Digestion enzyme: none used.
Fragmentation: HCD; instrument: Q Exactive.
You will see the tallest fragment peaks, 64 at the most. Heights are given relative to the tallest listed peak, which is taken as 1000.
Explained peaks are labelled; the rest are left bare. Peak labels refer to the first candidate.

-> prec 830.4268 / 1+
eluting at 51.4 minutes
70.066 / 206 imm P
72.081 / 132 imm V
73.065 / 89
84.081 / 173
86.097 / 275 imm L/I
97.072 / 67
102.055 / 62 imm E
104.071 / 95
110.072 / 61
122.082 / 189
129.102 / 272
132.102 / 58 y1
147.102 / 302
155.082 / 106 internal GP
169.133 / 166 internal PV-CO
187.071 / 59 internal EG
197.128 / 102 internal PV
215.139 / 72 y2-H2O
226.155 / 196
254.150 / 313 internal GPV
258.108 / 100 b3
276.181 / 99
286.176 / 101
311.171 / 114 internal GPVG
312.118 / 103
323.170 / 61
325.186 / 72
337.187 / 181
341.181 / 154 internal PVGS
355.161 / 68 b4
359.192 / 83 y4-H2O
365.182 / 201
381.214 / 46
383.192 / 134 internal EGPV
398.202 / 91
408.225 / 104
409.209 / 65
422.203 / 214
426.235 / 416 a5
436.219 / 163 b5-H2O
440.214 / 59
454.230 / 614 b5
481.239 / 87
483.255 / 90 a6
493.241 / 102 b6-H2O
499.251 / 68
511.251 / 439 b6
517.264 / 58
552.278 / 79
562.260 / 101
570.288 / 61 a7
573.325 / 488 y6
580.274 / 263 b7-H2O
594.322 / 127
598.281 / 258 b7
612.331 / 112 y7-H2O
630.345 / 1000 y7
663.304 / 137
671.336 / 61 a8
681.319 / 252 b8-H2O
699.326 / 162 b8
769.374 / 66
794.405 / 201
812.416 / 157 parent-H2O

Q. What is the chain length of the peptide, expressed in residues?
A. The peptide is 9 residues long.

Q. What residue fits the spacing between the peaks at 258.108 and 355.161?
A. Peak-to-peak difference 97.053; matches proline (P), residue mass 97.053.

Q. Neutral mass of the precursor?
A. 829.420 Da; that is (m/z − 1.00728) times 1.

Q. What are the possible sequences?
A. {"AEGPVGSTL": "high"}

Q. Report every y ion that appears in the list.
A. y1, y6 and y7.

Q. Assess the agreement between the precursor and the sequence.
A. Compared with the calculated m/z (830.4254), the error amounts to +1.7 ppm.

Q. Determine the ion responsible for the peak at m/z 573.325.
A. mz=573.325; ion=y6; description=the last 6 residues (PVGSTL), charge 1+

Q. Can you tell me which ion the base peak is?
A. The m/z 630.345 peak is y7, meaning the last 7 residues (GPVGSTL), charge 1+.